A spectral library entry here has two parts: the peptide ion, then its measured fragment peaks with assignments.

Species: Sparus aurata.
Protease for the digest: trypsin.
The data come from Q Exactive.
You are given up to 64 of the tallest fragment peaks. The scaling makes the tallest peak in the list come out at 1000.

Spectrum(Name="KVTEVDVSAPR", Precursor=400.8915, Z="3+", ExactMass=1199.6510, peaks={84.045: (120, "imm(E-H2O)"), 84.081: (544, "imm(K-NH3)"), 86.097: 727, 88.040: (171, "imm(D)"), 101.071: 40, 102.055: (94, "imm(E)"), 104.053: 277, 110.071: 125, 112.087: (50, "imm(R-NH3)"), 115.087: 59, 120.081: 72, 129.066: 59, 129.102: 358, 130.086: 128, 131.082: 81, 131.118: 45, 136.076: 152, 140.082: 39, 141.102: 39, 147.113: 186, 158.092: (79, "y1-NH3"), 169.097: 50, 169.133: 40, 173.129: 37, 175.119: (322, "y1"), 183.113: 59, 183.149: 52, 187.107: 114, 187.144: 92, 197.128: 125, 199.107: 41, 201.123: 100, 215.103: 49, 215.139: 145, 231.097: 76, 242.150: 60, 244.165: 36, 246.181: 118, 255.145: (300, "y2-NH3"), 263.069: 83, 272.171: (255, "y2"), 296.124: 40, 314.134: 82, 330.165: (54, "int(VTE)"), 343.209: (166, "y3"), 362.135: 36, 375.235: 74, 409.244: 47, 426.134: 50, 430.240: (1000, "y4"), 440.251: (46, "b4-H2O"), 445.193: (60, "int(TEVD)"), 458.261: (150, "b4"), 460.240: 129, 529.307: (164, "y5"), 556.278: 46, 557.328: (80, "b5"), 558.396: 54, 559.306: 123, 588.310: 73, 607.309: 106, 644.337: (47, "y6"), 671.306: 148, 672.355: (260, "b6")})
Assignment confidence: confident, 99%